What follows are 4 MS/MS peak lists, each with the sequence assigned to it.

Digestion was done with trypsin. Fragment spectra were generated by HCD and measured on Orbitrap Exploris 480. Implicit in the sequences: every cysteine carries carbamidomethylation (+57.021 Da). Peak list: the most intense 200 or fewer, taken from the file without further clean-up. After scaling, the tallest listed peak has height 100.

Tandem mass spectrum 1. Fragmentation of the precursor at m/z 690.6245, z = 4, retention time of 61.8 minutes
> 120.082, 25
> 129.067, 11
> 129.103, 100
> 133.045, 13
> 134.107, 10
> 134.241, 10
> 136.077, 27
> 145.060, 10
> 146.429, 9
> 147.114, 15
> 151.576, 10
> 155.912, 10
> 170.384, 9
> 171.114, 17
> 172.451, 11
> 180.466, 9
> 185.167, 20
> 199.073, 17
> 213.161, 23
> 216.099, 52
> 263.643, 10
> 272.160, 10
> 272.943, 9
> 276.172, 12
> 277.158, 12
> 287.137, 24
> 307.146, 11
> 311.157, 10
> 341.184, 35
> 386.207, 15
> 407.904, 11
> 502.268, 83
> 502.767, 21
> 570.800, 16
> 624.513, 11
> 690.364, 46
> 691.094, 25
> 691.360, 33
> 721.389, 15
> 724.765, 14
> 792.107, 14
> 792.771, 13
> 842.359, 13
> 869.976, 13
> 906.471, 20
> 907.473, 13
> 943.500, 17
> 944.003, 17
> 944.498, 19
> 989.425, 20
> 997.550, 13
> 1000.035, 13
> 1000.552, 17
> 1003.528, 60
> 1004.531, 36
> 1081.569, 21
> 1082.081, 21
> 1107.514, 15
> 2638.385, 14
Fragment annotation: y1 at 147.114 | y8 at 906.471 | y9 at 1003.528 | y9++ at 502.268 | y10++ at 570.800 | y15++ at 869.976 | y16++ at 943.500 | y17++ at 1000.035 | y18++ at 1081.569 | y18+++ at 721.389 | y20+++ at 792.107 | b2 at 216.099 | b3 at 287.137 | b4 at 386.207 | y1-H2O at 129.103 | b2-NH3 at 199.073 | internal AV at 171.114 | internal VI-CO at 185.167 | internal VI at 213.161 | internal FK at 276.172 | internal YL at 277.158 | imm. F at 120.082 | imm. Y at 136.077 | y9++ M+1 at 502.767 | y8 M+1 at 907.473 | y16++ M+1 at 944.003 | y16++ M+2 at 944.498 | y9 M+1 at 1004.531
First choice: TNAVIVYLFKLDIEHPPTYNVNAK (0.90)
Calculated mass: 2758.4694 Da
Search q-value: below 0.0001
Measured neutral mass: 2758.469 Da

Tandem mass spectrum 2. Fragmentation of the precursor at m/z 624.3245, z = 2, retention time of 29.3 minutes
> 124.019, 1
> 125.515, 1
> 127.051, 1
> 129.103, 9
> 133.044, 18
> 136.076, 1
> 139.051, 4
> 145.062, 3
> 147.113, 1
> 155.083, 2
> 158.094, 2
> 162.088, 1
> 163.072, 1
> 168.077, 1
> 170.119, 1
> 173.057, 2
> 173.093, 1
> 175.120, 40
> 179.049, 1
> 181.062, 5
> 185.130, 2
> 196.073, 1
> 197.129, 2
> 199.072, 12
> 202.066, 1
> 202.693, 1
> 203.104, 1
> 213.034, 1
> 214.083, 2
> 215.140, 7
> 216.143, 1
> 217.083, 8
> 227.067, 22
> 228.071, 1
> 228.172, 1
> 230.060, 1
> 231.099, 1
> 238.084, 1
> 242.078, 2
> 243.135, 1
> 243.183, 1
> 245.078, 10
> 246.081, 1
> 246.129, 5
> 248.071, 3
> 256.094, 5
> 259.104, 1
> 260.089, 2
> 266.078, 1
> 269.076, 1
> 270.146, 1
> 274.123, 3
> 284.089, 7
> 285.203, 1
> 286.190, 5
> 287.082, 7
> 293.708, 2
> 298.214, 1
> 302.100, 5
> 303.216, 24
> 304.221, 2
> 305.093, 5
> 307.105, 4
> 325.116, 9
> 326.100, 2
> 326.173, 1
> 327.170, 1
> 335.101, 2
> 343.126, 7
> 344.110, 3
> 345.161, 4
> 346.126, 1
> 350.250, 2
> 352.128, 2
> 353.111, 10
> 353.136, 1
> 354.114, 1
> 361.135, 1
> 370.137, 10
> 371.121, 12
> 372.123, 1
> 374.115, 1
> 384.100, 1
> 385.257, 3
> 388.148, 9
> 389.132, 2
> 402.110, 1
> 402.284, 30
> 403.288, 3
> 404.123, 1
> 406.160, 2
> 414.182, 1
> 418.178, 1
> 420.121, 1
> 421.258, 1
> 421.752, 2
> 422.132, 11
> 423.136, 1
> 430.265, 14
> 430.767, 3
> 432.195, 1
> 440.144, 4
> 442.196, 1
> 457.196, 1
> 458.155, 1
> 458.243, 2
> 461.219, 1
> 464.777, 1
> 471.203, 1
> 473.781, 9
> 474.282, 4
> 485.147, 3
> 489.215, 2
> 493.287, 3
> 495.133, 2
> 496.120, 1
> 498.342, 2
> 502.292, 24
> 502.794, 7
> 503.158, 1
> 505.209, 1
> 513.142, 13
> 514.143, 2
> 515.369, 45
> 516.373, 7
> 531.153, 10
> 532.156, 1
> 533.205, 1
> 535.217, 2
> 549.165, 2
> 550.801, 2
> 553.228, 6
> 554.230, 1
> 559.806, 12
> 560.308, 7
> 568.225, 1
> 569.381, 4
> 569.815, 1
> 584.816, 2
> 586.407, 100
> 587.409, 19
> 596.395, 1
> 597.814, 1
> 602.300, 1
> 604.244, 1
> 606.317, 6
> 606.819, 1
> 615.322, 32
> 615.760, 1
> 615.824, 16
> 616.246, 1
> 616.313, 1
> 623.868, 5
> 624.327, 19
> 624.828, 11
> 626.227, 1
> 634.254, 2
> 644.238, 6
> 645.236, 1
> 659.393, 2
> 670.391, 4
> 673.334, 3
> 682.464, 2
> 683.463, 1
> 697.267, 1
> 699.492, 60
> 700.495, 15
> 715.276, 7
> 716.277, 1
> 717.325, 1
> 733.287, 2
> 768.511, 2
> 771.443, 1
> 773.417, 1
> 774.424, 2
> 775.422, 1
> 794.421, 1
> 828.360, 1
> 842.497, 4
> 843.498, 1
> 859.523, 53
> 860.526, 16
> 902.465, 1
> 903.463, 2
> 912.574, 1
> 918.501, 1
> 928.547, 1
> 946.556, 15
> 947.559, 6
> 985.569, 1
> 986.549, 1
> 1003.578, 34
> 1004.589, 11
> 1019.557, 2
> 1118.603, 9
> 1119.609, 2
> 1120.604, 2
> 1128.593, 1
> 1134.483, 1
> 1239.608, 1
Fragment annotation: y1 at 175.120 | y2 at 303.216 | y3 at 402.284 | y4 at 515.369 | y5 at 586.407 | y5++ at 293.708 | y6 at 699.492 | y6++ at 350.250 | y7 at 859.523 | y7++ at 430.265 | y8 at 946.556 | y8++ at 473.781 | y9 at 1003.578 | y9++ at 502.292 | y10 at 1118.603 | y10++ at 559.806 | b2 at 245.078 | b3 at 302.100 | b4 at 389.132 | b5 at 549.165 | b7 at 733.287 | y1-NH3 at 158.094 | y2-H2O at 285.203 | y2-NH3 at 286.190 | y3-NH3 at 385.257 | y4-NH3 at 498.342 | y5-NH3 at 569.381 | y6-NH3 at 682.464 | y7-NH3 at 842.497 | y7-NH3++ at 421.752 | y8-H2O at 928.547 | y8-H2O++ at 464.777 | y9-H2O at 985.569 | y9-NH3 at 986.549 | y9-H2O++ at 493.287 | y10-H2O++ at 550.801 | b2-H2O at 227.067 | b3-H2O at 284.089 | b4-H2O at 371.121 | b5-H2O at 531.153 | b6-H2O at 644.238 | b7-H2O at 715.276 | b8-H2O at 828.360 | a2 at 217.083 | a4 at 361.135 | p-H2O++ at 615.322 | p++ at 624.327 | internal GS-H2O at 127.051 | internal GS at 145.062 | internal DG at 173.057 | internal LA at 185.130 | internal VK at 228.172 | internal SC-H2O at 230.060 | internal DGS-H2O at 242.078 | internal CL-CO at 246.129 | internal SC at 248.071 | internal DGS at 260.089 | internal CL at 274.123 | internal GSC-H2O at 287.082 | internal LAL at 298.214 | internal GSC at 305.093 | internal CLA at 345.161 | internal GSCL at 418.178 | internal DGSC at 420.121 | internal SCLA at 432.195 | internal CLAL at 458.243 | imm. C(cam) at 133.044 | b2-H2O M+1 at 228.071 | b2 M+1 at 246.081 | y2 M+1 at 304.221 | b4-H2O M+1 at 372.123 | y3 M+1 at 403.288 | y7++ M+1 at 430.767 | y8++ M+1 at 474.282 | y9++ M+1 at 502.794 | y4 M+1 at 516.373 | b5-H2O M+1 at 532.156 | y10++ M+1 at 560.308 | y5 M+1 at 587.409 | p-H2O++ M+1 at 615.824 | p++ M+1 at 624.828 | b6-H2O M+1 at 645.236 | y6-NH3 M+1 at 683.463 | y6 M+1 at 700.495 | b7-H2O M+1 at 716.277 | y7-NH3 M+1 at 843.498 | y7 M+1 at 860.526 | y8 M+1 at 947.559 | y9 M+1 at 1004.589 | y10 M+1 at 1119.609 | y10 M+2 at 1120.604
First choice: EDGSCLALVKR (0.99)
Calculated mass: 1246.6340 Da
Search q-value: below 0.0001
Measured neutral mass: 1246.634 Da

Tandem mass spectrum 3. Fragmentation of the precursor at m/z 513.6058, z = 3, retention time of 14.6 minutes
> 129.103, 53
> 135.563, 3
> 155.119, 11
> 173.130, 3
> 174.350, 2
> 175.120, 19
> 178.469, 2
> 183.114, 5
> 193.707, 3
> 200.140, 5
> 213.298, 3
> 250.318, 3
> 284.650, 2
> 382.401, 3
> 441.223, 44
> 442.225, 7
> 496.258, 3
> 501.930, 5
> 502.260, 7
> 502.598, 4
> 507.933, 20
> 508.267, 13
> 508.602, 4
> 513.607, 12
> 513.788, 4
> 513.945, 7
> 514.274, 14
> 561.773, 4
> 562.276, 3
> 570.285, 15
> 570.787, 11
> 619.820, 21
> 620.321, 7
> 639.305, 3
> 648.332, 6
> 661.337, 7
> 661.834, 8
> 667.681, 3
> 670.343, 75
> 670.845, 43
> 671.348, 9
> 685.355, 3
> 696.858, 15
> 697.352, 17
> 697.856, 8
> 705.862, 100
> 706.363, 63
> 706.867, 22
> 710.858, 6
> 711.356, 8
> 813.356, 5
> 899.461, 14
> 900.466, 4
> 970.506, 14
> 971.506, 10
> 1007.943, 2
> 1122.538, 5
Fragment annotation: y1 at 175.120 | y3 at 441.223 | y6 at 813.356 | y9++ at 570.285 | y10++ at 619.820 | y11++ at 670.343 | y12++ at 705.862 | b2 at 200.140 | y9-NH3 at 1122.538 | y9-NH3++ at 561.773 | y11-H2O++ at 661.337 | y11-NH3++ at 661.834 | y12-H2O++ at 696.858 | y12-NH3++ at 697.352 | b2-NH3 at 183.114 | p-NH3+++ at 507.933 | p+++ at 513.607 | y3 M+1 at 442.225 | p-NH3+++ M+1 at 508.267 | p-NH3+++ M+2 at 508.602 | p+++ M+1 at 513.945 | y9-NH3++ M+1 at 562.276 | y9++ M+1 at 570.787 | y10++ M+1 at 620.321 | y11++ M+1 at 670.845 | y11++ M+2 at 671.348 | y12-NH3++ M+1 at 697.856 | y12++ M+1 at 706.363 | y12++ M+2 at 706.867
First choice: KATVGLRQEDHER (0.99)
Calculated mass: 1537.7961 Da
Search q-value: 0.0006
Measured neutral mass: 1537.796 Da

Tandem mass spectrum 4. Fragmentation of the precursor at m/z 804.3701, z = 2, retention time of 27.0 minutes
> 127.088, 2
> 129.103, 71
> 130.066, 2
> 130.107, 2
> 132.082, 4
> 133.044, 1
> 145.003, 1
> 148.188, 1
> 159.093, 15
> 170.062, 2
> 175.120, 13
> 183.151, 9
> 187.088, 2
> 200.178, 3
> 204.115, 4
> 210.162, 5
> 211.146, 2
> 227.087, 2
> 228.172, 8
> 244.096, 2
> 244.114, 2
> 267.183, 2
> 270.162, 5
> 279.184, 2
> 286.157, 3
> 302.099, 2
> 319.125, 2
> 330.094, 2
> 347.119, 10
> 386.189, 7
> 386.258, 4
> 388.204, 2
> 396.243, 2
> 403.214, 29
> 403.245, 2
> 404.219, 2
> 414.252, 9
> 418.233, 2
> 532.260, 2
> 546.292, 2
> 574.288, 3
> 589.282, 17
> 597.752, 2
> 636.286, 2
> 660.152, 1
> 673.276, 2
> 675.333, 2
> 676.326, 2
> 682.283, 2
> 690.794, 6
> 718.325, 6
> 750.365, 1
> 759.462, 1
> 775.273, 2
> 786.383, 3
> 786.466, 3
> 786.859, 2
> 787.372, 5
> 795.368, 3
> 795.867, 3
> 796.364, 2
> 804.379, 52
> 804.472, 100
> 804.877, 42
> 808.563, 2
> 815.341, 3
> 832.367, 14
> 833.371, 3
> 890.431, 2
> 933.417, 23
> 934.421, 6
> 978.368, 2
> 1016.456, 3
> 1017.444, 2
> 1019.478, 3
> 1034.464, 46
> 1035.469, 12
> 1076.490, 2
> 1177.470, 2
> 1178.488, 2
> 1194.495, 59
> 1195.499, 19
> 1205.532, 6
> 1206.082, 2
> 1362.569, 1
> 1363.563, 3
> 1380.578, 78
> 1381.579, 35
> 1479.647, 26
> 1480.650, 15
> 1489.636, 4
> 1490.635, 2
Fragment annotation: y1 at 175.120 | y3 at 403.214 | y4 at 532.260 | y5 at 589.282 | y6 at 718.325 | y7 at 832.367 | y8 at 933.417 | y9 at 1034.464 | y10 at 1194.495 | y10++ at 597.752 | y11 at 1380.578 | y11++ at 690.794 | y12 at 1479.647 | b2 at 228.172 | b3 at 414.252 | b4 at 574.288 | b5 at 675.333 | b7 at 890.431 | b8 at 1019.478 | b9 at 1076.490 | b10 at 1205.532 | y3-NH3 at 386.189 | y7-NH3 at 815.341 | y9-H2O at 1016.456 | y9-NH3 at 1017.444 | y10-NH3 at 1177.470 | y11-H2O at 1362.569 | y11-NH3 at 1363.563 | y11-NH3++ at 682.283 | b2-H2O at 210.162 | b2-NH3 at 211.146 | b3-H2O at 396.243 | a2 at 200.178 | a3 at 386.258 | a4 at 546.292 | p-H2O++ at 795.368 | p++ at 804.379 | internal NE at 244.096 | internal VW at 286.157 | internal WC-CO at 319.125 | internal WC at 347.119 | imm. C(cam) at 133.044 | imm. W at 159.093 | y3 M+1 at 404.219 | p-H2O++ M+1 at 795.867 | p-H2O++ M+2 at 796.364 | p++ M+1 at 804.877 | y7 M+1 at 833.371 | y8 M+1 at 934.421 | y9 M+1 at 1035.469 | y10 M+1 at 1195.499 | y11 M+1 at 1381.579 | y12 M+1 at 1480.650
First choice: KVWCTTNEGEPMR (0.99)
Calculated mass: 1606.7232 Da
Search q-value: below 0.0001
Measured neutral mass: 1606.726 Da